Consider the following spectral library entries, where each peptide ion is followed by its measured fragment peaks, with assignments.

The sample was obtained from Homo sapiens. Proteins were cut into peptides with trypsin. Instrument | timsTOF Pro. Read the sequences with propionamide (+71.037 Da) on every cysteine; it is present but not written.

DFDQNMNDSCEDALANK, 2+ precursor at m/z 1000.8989
mz 261.155 abund 982 y2 | mz 332.195 abund 4143 y3 | mz 445.274 abund 1072 y4 | mz 506.189 abund 1348 b4
mz 516.314 abund 2372 y5 | mz 586.182 abund 707 | mz 620.231 abund 2087 b5 | mz 631.343 abund 1775 y6
mz 658.234 abund 640 | mz 658.255 abund 883 | mz 675.277 abund 2180 | mz 734.247 abund 1865 b6-17
mz 751.277 abund 4646 b6 | mz 760.386 abund 1155 y7 | mz 804.324 abund 909 | mz 813.359 abund 876
mz 816.428 abund 640 | mz 865.318 abund 700 b7 | mz 934.428 abund 2839 y8 | mz 938.320 abund 610
mz 963.314 abund 1091 b8-17 | mz 978.852 abund 767 | mz 980.342 abund 756 b8 | mz 993.898 abund 926
mz 1021.461 abund 2325 y9 | mz 1136.491 abund 1038 y10 | mz 1176.499 abund 723 | mz 1250.524 abund 3894 y11
mz 1381.584 abund 793 y12 | mz 1495.609 abund 1931 y13 | mz 1669.592 abund 856 b14 | mz 1961.704 abund 1248
mz 1966.768 abund 1381 | mz 1981.893 abund 1559 | mz 1983.790 abund 2886 | mz 1991.914 abund 2150
mz 1996.897 abund 1267 | mz 2000.800 abund 9028 p | mz 2001.936 abund 10000 | mz 2005.894 abund 1543
Certainty: 99%